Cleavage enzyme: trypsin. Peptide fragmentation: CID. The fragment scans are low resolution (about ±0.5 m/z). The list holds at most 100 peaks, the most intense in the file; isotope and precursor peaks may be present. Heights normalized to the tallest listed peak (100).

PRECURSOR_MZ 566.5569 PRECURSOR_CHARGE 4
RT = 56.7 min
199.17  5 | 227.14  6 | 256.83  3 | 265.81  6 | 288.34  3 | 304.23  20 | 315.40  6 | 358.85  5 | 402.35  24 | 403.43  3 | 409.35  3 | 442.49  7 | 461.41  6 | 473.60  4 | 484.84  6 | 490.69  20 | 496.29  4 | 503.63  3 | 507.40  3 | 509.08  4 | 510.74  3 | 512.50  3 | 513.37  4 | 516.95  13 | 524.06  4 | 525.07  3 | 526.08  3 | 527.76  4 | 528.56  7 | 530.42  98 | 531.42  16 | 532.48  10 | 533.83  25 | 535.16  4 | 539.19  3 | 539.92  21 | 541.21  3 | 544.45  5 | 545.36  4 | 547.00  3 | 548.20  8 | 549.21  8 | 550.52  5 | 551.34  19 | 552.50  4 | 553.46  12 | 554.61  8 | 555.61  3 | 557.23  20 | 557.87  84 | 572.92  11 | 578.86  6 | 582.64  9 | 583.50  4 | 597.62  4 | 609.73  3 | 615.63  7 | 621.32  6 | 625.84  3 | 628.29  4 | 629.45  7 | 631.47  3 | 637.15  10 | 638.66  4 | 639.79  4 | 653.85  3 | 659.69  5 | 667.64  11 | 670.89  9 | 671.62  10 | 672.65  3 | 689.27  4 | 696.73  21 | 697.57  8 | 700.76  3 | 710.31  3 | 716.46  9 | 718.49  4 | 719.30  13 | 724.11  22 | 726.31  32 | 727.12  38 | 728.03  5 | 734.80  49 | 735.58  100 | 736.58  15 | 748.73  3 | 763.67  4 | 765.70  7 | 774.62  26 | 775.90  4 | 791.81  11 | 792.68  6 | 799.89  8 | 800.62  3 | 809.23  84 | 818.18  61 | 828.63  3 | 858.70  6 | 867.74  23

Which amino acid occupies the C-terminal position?
Arginine, R.

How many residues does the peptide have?
Peptide length = 20 residues.

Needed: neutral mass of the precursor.
In daltons, 2262.198, from (m/z − 1.00728) × 4.

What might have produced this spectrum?
KLLVGSDDYGRELTSVQNLR, probability 99%

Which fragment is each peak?
y4 (530.42); b15 2+ (818.18); b14 2+ (774.62); y3 (402.35); b16 2+ (867.74); b13 2+ (724.11); y4 M+1 (531.42); b12 2+ (667.64); y11 2+ or y17 3+ (637.15); y6 (716.46); y5 (629.45); y2 (288.34); y3 M+1 (403.43)